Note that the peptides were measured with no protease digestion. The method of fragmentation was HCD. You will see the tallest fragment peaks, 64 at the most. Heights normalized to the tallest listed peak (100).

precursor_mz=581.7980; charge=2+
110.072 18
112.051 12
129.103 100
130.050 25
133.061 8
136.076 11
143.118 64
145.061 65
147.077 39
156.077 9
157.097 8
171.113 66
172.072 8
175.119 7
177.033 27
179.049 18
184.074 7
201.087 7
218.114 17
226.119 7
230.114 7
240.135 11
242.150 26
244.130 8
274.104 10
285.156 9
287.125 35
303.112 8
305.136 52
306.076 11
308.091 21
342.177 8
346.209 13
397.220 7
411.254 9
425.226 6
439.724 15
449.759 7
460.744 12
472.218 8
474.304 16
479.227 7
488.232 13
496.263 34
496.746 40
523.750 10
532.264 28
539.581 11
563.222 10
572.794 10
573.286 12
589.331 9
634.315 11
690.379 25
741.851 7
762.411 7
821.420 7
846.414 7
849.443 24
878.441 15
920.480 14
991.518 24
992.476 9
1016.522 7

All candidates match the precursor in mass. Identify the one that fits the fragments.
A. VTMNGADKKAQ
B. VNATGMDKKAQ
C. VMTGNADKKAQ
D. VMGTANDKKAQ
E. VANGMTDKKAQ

Result: E, VANGMTDKKAQ. How many b and y ions match? 7 for A, 10 for B, 7 for C, 7 for D and 16 for E.

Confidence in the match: confident
Peak assignments:
b2	171.113
a2	143.118
y9^2+	496.746
y1	147.077
y10^2+	532.264
y6	690.379
y1-NH3	130.050
y2	218.114
y4	474.304
y8	878.441
y8^2+	439.724
y3	346.209
y9-NH3^2+	488.232
p-NH3^2+	573.286
p-H2O^2+	572.794
y10-NH3^2+	523.750
y9	992.476
b3	285.156
y5	589.331
b4	342.177
NGM internal	303.112
y7	821.420
b10	1016.522
y2-NH3	201.087